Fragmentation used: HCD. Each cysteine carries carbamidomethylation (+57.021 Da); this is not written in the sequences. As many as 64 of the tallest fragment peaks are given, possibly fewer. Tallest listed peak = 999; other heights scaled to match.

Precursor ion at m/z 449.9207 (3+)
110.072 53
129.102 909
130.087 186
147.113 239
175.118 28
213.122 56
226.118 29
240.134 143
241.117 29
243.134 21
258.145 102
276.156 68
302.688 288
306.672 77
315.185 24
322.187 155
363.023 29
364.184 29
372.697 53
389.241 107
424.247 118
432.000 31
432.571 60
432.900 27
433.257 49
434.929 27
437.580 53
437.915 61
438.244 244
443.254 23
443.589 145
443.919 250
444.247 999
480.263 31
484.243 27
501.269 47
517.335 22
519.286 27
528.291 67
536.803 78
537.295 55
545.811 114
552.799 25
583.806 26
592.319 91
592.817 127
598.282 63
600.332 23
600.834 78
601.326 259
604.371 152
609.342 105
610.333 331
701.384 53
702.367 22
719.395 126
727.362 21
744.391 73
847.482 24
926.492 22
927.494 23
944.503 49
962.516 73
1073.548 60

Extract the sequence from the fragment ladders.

Precursor neutral mass is 1346.740 Da (m/z 449.9207, charge state 3+).

y series, read from the C-terminus, beginning at water plus a proton (19.018):
y1 147.113: +128.095 = K
y2 276.156: +129.043 = E
y3 389.241: +113.085 = L/I
y4 517.335: +128.094 = K
y5 604.371: +87.036 = S
y6 719.395: +115.024 = D
y7 847.482: +128.087 = K
y8 962.516: +115.034 = D
Going from the last y ion to the whole peptide (MH+): 385.23 = an unassigned stretch

For the b series, read from the N-terminus and start from a proton (1.007):
b2 258.145: +257.138 = a gap (could be E + K, or R + T, in either order)
b4 501.269: +243.124 = a gap (could be D + K, or R + S, in either order)
b6 744.391: +243.122 = a gap (could be D + K, or R + S, in either order)

Joining the ladders at b 258.145 and y 962.516: 128.09 = K

Reading, N- to C-terminus: <gap 257.138>KDKDSKLEK (unresolved stretches are given as masses). Leu and Ile weigh the same, so both are written L.

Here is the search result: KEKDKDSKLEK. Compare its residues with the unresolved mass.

257.138: KE, 257.138 by calculation
The peptide's calculated mass is 1346.741 Da.

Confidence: 99%
Peak assignments:
147.113 → y1
276.156 → y2
389.241 → y3
517.335 → y4
604.371 → y5
302.688 → y5++
719.395 → y6
847.482 → y7
424.247 → y7++
962.516 → y8
545.811 → y9++
610.333 → y10++
258.145 → b2
501.269 → b4
315.185 → b5++
744.391 → b6
372.697 → b6++
480.263 → b8++
536.803 → b9++
601.326 → b10++
129.102 → y1-H2O
130.087 → y1-NH3
701.384 → y6-H2O
702.367 → y6-NH3
944.503 → y8-H2O
537.295 → y9-NH3++
240.134 → b2-H2O
241.117 → b2-NH3
484.243 → b4-NH3
306.672 → b5-NH3++
727.362 → b6-NH3
364.184 → b6-NH3++
528.291 → b9-NH3++
592.319 → b10-H2O++
592.817 → b10-NH3++
443.919 → p-H2O+++
444.247 → p-NH3+++
243.134 → LE internal